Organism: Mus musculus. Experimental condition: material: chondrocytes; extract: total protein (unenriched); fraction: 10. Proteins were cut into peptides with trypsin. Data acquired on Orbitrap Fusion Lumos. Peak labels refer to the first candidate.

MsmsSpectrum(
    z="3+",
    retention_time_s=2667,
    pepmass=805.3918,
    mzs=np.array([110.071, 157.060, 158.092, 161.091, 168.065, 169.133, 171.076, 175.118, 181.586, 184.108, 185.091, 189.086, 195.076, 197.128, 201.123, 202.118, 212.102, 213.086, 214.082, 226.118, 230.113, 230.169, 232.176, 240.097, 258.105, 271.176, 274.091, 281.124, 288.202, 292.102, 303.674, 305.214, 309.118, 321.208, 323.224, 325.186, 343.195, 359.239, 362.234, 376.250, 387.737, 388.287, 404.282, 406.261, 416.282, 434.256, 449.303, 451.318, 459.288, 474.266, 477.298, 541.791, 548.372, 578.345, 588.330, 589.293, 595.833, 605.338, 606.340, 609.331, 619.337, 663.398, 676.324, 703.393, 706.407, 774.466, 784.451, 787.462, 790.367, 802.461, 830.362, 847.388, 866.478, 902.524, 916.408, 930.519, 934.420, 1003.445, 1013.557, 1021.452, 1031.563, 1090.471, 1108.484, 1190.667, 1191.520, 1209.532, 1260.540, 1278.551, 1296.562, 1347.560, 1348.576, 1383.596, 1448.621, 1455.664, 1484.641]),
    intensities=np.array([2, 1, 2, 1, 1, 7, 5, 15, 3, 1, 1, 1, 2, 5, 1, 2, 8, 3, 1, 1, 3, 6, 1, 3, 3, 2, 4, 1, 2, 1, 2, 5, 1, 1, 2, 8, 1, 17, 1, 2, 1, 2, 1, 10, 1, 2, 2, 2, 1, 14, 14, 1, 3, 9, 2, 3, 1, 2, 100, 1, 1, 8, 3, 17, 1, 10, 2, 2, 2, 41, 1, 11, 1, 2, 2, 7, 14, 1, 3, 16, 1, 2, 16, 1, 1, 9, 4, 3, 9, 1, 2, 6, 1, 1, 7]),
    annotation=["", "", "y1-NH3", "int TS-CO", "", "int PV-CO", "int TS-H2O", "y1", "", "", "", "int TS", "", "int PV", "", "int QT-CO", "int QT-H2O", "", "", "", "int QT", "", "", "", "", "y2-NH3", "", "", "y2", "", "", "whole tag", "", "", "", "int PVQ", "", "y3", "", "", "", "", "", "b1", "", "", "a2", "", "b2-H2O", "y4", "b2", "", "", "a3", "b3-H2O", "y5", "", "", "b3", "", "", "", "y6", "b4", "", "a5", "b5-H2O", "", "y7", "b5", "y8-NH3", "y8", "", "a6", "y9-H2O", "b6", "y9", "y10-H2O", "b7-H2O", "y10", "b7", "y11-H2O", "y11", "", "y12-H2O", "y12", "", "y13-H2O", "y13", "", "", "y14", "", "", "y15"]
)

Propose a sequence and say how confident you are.
* [TMTpro]-TAEPVQTSSTSSSGNSDDAIR (99%)

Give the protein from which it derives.
Homeobox protein cut-like 1 (Cux1, P53564), residues 685 to 705.

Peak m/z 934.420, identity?
Ion: y9. m/z: 934.420. Corresponds to the last 9 residues (SGNSDDAIR), charge 1+.

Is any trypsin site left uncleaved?
Missed sites: 0.

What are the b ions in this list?
b1, b2, b3, b4, b5, b6 and b7.